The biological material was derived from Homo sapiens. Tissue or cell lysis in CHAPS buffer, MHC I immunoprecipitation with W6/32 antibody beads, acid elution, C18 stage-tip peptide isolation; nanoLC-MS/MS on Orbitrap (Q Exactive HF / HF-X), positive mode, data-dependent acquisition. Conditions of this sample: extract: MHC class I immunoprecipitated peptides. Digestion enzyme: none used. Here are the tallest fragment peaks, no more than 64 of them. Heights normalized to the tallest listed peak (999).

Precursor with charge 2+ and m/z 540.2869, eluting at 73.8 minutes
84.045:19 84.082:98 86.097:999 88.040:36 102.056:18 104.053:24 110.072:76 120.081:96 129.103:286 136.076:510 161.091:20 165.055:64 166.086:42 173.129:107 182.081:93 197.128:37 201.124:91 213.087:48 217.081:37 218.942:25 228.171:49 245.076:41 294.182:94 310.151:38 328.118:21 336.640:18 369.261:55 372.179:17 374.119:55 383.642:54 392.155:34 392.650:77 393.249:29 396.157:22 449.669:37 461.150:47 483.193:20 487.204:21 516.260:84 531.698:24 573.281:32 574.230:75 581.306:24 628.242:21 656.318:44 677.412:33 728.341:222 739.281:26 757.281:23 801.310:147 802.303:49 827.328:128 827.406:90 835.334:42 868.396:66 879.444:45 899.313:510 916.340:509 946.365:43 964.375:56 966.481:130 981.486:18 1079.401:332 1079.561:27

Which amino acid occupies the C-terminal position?
F, phenylalanine.

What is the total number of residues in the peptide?
Peptide length = 9 residues.

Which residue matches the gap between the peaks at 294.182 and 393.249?
The peaks are 99.067 apart, matching valine (V) with residue mass 99.068.

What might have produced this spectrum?
LSDEEIVKF (99%)

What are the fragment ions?
E-H2O immonium at 84.045, K-NH3 immonium at 84.082, L/I immonium at 86.097, D immonium at 88.040, E immonium at 102.056, F immonium at 120.081, y1 at 166.086, a2 at 173.129, b2 at 201.124, y2 at 294.182, int. EEI at 372.179, int. DEE at 374.119, y3 at 393.249, int. SDEE at 461.150, int. DEEI at 487.204, b5 at 574.230, y7 at 879.444, y8 at 966.481, p at 1079.561

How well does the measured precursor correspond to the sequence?
Calculated m/z: 540.2846; error: +4.3 ppm.

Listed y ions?
y1, y2, y3, y7 and y8.

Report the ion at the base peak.
For m/z 86.097, the assignment is L/I immonium: the immonium ion of leucine or isoleucine.

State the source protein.
Leucine--tRNA ligase, cytoplasmic (LARS1, Q9P2J5), residues 166 to 174.